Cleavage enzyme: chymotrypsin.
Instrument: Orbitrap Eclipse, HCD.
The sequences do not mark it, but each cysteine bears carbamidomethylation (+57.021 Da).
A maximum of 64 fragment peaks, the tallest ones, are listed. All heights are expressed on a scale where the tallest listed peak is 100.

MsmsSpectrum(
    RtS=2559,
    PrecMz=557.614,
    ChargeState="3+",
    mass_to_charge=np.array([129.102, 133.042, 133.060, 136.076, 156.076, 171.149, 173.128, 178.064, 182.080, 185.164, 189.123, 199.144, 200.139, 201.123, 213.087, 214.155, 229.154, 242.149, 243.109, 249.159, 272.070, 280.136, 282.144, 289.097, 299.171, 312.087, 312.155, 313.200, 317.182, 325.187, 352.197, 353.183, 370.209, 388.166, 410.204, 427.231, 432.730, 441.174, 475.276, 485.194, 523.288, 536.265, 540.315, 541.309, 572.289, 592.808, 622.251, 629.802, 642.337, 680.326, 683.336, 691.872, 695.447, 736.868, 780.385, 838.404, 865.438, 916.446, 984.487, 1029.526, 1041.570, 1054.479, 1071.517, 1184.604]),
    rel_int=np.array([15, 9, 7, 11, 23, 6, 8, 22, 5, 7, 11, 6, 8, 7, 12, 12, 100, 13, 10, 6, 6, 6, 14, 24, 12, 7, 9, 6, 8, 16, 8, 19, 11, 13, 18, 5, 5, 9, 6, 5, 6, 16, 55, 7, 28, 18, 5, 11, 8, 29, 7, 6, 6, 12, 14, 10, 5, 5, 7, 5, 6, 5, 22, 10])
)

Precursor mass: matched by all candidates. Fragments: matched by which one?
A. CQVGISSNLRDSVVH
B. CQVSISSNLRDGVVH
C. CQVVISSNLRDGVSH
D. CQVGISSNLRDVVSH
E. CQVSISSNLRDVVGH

C

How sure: 0.99
Explained peaks:
133.042	a1
156.076	y1
243.109	y2
272.070	b2-17
289.097	b2
388.166	b3
536.265	y10^2
592.808	y11^2
642.337	y12^2
691.872	y13^2
984.487	y9
1054.479	y10-17
1071.517	y10
1184.604	y11